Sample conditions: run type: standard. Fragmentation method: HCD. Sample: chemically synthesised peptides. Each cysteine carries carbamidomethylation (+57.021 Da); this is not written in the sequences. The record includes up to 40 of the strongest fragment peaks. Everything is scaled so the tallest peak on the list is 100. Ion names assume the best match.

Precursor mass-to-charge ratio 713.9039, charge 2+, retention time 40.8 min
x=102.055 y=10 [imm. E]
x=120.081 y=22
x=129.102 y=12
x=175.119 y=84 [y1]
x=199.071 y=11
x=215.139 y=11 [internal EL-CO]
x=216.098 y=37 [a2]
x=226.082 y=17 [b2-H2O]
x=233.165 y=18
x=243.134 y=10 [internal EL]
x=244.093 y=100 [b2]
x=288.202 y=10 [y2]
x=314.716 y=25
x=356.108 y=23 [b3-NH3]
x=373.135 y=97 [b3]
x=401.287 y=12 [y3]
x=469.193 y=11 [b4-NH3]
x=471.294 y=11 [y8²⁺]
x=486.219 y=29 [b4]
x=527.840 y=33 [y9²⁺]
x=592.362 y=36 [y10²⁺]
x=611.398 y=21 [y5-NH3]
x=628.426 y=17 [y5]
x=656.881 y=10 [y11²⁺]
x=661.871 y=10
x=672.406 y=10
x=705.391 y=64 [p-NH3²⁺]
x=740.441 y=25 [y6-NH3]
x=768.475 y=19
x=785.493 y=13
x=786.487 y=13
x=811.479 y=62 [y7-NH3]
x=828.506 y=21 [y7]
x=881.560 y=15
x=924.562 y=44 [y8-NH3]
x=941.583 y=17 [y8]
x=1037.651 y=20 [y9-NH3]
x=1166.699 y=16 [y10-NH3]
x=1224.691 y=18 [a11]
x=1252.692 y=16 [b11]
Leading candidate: NEELLAEARILR
Est. probability: 0.99
Close rivals: n/a
Modifications: none; Chemical formula: C61H107N19O20; Monoisotopic mass: 1425.7940 Da; Error: -0.5 ppm; Matched intensity: 84%; Observed mass: 1425.793 Da